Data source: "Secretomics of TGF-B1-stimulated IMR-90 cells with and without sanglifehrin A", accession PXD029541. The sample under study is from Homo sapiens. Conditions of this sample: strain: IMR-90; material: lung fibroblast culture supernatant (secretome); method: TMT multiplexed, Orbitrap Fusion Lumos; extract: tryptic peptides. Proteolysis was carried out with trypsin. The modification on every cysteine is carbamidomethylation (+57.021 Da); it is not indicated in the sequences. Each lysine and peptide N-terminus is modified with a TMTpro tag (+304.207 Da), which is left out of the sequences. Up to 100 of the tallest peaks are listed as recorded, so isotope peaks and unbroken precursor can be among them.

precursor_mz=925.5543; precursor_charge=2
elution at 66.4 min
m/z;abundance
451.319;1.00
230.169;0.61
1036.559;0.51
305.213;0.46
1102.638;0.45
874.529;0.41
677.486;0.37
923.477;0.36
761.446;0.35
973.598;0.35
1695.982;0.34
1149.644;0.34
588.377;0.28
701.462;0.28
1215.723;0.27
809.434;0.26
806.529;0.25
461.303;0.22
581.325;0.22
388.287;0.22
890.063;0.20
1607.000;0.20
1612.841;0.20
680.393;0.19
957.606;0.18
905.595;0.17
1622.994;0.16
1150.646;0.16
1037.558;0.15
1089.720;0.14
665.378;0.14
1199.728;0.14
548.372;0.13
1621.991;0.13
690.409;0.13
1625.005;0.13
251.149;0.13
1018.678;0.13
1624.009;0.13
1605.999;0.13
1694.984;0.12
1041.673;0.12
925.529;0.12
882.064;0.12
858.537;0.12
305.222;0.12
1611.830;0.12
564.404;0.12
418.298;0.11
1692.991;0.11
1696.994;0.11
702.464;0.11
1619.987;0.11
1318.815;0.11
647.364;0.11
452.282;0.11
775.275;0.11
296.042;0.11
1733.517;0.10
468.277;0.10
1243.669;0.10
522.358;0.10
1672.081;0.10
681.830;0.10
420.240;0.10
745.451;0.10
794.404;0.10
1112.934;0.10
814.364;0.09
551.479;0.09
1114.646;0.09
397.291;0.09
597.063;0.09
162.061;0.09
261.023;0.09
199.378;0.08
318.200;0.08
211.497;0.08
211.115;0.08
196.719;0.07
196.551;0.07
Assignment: FEVENLILHK - 99%
Chemical formula: C74[13C]14H142N16[15N]4O22 | Calculated monoisotopic mass: 1849.0959 Da | Precursor mass error: -1.0 ppm | Bonds covered: 9 of 9 | Source protein: Urokinase-type plasminogen activator (PLAU, P00749) | Protein's organism: Homo sapiens | Stretches of unproven order: none
Assignments:
451.32 → y1
588.38 → y2
701.46 → y3
1041.67 → y6
452.28 → b1
581.33 → b2
680.39 → b3
809.43 → b4
923.48 → b5
1036.56 → b6
1149.64 → b7
305.21 → tag ion
702.46 → y3 13C
1037.56 → b6 13C
1150.65 → b7 13C